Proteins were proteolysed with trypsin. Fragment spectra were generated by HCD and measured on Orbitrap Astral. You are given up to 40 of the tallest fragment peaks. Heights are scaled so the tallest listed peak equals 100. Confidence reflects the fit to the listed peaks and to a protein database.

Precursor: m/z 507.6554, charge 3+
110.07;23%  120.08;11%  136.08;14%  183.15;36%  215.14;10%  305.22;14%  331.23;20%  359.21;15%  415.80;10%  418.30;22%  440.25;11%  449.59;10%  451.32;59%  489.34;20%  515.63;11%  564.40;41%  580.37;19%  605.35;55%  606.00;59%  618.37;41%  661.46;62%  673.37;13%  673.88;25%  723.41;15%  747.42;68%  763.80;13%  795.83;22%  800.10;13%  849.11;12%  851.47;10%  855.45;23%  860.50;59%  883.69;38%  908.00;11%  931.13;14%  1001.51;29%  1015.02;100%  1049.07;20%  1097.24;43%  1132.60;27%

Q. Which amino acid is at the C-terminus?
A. K, lysine.

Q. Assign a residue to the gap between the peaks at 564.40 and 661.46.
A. Observed 97.06, residue mass 97.05, matched to proline (P).

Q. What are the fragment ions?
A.
y1	451.32
y2	564.40
y3	661.46
y3++	331.23
b1	418.30
b2	489.34
b3	618.37
b4	747.42
b5	860.50

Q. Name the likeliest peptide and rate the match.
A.
1. (+304.21)-LAEEIPLK(+304.21) (confidence 0.99)

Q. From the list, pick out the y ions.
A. y1, y2 and y3.

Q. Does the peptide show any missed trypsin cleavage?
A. There are none.

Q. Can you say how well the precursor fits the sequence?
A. The deviation from the calculated m/z of 507.6563 is -1.8 ppm.

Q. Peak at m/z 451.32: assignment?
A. m/z: 451.32 | Ion: y1 | Description: the last residue (K), charge 1+